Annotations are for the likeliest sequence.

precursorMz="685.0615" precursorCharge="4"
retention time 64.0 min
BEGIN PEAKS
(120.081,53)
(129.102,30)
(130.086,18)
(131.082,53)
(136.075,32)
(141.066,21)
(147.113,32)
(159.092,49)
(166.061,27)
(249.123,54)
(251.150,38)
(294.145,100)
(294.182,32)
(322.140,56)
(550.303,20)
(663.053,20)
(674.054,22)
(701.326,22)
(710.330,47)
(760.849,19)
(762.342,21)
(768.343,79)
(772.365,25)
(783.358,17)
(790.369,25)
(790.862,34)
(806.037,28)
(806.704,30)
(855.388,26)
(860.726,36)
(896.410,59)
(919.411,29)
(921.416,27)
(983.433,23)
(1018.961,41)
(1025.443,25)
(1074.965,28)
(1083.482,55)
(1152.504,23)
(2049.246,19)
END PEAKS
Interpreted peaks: 120.08 [F immonium], 129.10 [y_1-H2O], 130.09 [y_1-NH3], 131.08 [a_1], 136.08 [Y immonium], 147.11 [y_1], 159.09 [W immonium], 251.15 [internal LH], 294.15 [a_2], 294.18 [y_2], 322.14 [b_2], 550.30 [y_4], 701.33 [b_5], 710.33 [y_5], 768.34 [y_17 3+], 772.37 [b_6], 783.36 [b_12 2+], 790.37 [y_11 2+], 806.04 [y_18 3+], 896.41 [y_6], 919.41 [y_13 2+], 921.42 [b_14 2+], 983.43 [y_14 2+], 1018.96 [y_15 2+], 1074.97 [y_16-NH3 2+], 1083.48 [y_16 2+]
Top hit: [Carbamidomethyl]-TYLHEAQEEHRNFEWC[Carbamidomethyl]QQFK
Assignment confidence: toss-up
Precursor neutral mass: 2736.217 Da

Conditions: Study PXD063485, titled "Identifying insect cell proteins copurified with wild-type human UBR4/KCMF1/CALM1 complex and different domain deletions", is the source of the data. Material from Trichoplusia ni was analysed. Sample conditions: strain: High Five cells; material: purified recombinant human UBR4/KCMF1/CALM1 complex with copurified insect proteins; extract: HisTrap affinity and size-exclusion purification. Digest: trypsin. Spectra were recorded on Orbitrap Exploris 480 using HCD fragmentation.